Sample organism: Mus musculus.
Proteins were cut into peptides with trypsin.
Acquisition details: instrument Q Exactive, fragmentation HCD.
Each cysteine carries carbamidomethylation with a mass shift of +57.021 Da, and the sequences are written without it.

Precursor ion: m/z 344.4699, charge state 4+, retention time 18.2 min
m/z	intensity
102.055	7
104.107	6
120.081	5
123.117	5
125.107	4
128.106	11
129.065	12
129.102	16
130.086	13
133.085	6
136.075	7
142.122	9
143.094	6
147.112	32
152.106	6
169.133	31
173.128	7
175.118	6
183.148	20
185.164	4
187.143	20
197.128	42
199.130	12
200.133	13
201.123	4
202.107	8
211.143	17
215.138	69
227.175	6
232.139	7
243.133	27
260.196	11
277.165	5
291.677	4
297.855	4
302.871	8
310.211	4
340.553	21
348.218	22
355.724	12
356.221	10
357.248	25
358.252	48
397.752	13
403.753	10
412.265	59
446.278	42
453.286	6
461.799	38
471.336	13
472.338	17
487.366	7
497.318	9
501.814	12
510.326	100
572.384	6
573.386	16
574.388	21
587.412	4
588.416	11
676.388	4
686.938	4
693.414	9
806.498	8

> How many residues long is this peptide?
It contains 12 residues.

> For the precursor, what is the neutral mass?
A neutral mass of 1373.850 Da follows from (m/z − 1.00728) × 4.

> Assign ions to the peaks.
y1 = 147.112 | y4 = 497.318 | y6²⁺ = 355.724 | y7²⁺ = 412.265 | y8²⁺ = 461.799 | y9²⁺ = 510.326 | y9³⁺ = 340.553 | b2 = 243.133 | b3 = 356.221 | y1-H2O = 129.102 | y1-NH3 = 130.086 | y6-NH3 = 693.414 | y7-NH3 = 806.498 | y7-NH3²⁺ = 403.753 | y8-NH3²⁺ = 453.286 | y9-NH3²⁺ = 501.814 | a2 = 215.138 | int. PV-CO = 169.133 | int. IP-CO = 183.148 | int. PV = 197.128 | int. IP = 211.143 | int. IPV = 310.211 | Imm-E = 102.055

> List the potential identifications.
IEIPVIGRPRPK 99%